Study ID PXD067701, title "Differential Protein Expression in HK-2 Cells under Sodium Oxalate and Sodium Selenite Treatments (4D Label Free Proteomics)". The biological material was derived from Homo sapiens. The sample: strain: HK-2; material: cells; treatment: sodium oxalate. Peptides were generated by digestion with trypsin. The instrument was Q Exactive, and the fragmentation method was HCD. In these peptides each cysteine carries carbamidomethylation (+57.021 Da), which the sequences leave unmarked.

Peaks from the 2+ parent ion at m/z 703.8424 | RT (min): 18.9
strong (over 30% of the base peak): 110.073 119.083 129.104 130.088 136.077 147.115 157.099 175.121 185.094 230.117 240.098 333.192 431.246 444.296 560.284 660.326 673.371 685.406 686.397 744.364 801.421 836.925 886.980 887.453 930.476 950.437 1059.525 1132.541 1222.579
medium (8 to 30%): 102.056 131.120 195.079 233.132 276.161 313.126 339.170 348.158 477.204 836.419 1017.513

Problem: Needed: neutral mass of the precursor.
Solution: Neutral mass = 2 × (m/z − 1.00728) = 1405.670 Da.

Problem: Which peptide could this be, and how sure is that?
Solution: SPYEEQLEQQR [high]

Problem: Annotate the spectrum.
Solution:
- immonium E, 102.056
- immonium Y, 136.077
- a2, 157.099
- y1, 175.121
- b2, 185.094
- b3, 348.158
- y3, 431.246
- b4, 477.204
- y4, 560.284
- y10++, 660.326
- y5, 673.371
- y6, 801.421
- y7, 930.476
- y8, 1059.525
- y9, 1222.579